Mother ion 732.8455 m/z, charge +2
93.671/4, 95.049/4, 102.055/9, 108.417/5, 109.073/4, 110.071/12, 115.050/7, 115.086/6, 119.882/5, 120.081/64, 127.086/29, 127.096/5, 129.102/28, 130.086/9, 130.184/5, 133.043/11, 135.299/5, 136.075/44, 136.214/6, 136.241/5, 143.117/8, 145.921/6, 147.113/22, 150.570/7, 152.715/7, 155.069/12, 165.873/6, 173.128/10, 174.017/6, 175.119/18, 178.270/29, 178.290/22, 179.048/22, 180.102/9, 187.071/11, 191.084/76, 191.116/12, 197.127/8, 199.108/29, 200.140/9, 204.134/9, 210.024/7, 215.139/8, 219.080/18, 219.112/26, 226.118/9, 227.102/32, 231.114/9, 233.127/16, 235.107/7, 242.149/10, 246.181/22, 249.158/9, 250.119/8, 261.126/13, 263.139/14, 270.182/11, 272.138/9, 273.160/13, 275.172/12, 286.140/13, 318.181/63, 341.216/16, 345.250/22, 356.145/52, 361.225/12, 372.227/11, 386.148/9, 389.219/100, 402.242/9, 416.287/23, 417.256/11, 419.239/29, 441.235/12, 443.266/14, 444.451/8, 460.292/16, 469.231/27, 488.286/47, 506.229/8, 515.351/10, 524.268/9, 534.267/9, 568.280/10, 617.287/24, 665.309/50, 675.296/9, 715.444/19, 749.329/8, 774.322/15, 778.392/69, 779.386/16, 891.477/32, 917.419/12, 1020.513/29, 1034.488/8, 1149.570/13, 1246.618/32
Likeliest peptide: M[+15.9949]APEEIIMDRPF
Assignment confidence: 0.99
Calculated monoisotopic mass: 1463.6789 Da; Matched intensity: 30%; Bond coverage: 9 of 11; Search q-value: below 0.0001; Organism: Homo sapiens; Measured neutral mass: 1463.676 Da; Peptide ends: one end was not made by the enzyme; Order taken from the database: M1-A2, P11-F12
Marked peaks: 102.055 -> immonium E, 120.081 -> immonium F, 191.084 -> a2, 219.080 -> b2, 263.139 -> y2, 356.145 -> int(PEE), 419.239 -> y3, 469.231 -> int(PEEI), 534.267 -> y4, 665.309 -> y5, 778.392 -> y6, 891.477 -> y7, 1020.513 -> y8, 1149.570 -> y9, 1246.618 -> y10

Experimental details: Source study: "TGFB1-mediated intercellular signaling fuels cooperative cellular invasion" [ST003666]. The origin of the sample is Homo sapiens. Conditions of this sample: material: conditioned medium; strain: follower subpopulation. The enzyme used for digestion was trypsin. The instrument in this experiment was Thermo Orbitrap Fusion Lumos Tribrid; ions were fragmented by HCD.